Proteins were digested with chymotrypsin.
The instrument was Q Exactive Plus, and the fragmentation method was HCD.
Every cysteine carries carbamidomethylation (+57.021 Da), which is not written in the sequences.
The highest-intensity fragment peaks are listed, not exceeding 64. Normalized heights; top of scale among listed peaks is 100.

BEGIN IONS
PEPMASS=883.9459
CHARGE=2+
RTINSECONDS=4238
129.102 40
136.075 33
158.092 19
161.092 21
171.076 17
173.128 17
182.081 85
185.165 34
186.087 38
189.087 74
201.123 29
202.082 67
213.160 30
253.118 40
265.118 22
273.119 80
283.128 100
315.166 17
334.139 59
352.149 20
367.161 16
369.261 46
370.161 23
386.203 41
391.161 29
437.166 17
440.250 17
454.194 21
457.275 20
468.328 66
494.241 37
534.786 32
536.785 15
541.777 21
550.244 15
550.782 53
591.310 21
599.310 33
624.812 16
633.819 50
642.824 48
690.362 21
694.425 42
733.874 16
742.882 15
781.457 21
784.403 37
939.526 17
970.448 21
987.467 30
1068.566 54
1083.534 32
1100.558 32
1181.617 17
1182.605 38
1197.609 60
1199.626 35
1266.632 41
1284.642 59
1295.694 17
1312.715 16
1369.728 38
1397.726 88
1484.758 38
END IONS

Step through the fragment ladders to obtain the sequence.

A neutral mass of 1765.877 Da follows from the precursor at m/z 883.9459 with charge 2+.

The y ions, taken from the C-terminus, build up from water plus a proton (19.018):
y1 182.081: +163.063 = Y
y2 283.128: +101.047 = T
y3 370.161: +87.033 = S
MH+ minus the last y ion: 1396.72 = an unassigned stretch

The b series is read from the N-terminus and starts from a proton (1.007):
b2 213.160: +212.153 = a gap that fits L/I + V (order open)
b3 369.261: +156.101 = R
b4 468.328: +99.067 = V
b6 694.425: +226.097 = a gap that fits E + P (order open)
b7 781.457: +87.032 = S
b9 939.526: +158.069 = a gap that fits A + S, or G + T (order open)
b10 1068.566: +129.040 = E
b11 1197.609: +129.043 = E
b12 1284.642: +87.033 = S
b13 1397.726: +113.084 = L/I
b14 1484.758: +87.032 = S
(MH+ - H2O) less the final b ion: 264.12 = a gap that fits T + Y (order open)

Together the steps give [212.153]RV[226.097]S[158.069]EESLSTY, with each open stretch written as its mass. Leu and Ile weigh the same, so both are written L.

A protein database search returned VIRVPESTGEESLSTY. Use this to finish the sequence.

212.153 = VI (calculated 212.152)
226.097 = PE (calculated 226.095)
158.069 = TG (calculated 158.069)
The whole peptide comes to 1765.873 Da, against 1765.877 measured.

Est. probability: 99%
Fragment ions:
y1 182.08
y2 283.13
y3 370.16
b2 213.16
b3 369.26
b4 468.33
b6 694.43
b7 781.46
b9 939.53
b10 1068.57
b10 2+ 534.79
b11 1197.61
b11 2+ 599.31
b12 1284.64
b12 2+ 642.82
b13 1397.73
b14 1484.76
b14 2+ 742.88
y2-H2O 265.12
y3-H2O 352.15
b12-H2O 1266.63
b12-H2O 2+ 633.82
b13-H2O 2+ 690.36
b14-H2O 2+ 733.87
b15-H2O 2+ 784.40
a2 185.17
a13 1369.73
int. ST-CO 161.09
int. ST-H2O 171.08
int. SL-CO 173.13
int. ST 189.09
int. SL 201.12
imm(Y) 136.08
Probably mixed in: QTKVQETGDIVISNAY [z=2] - y2 253.12, y3 367.16, y4 454.19, b4 457.28, b9 987.47, b10 1100.56, b11 1199.63, b12 1312.72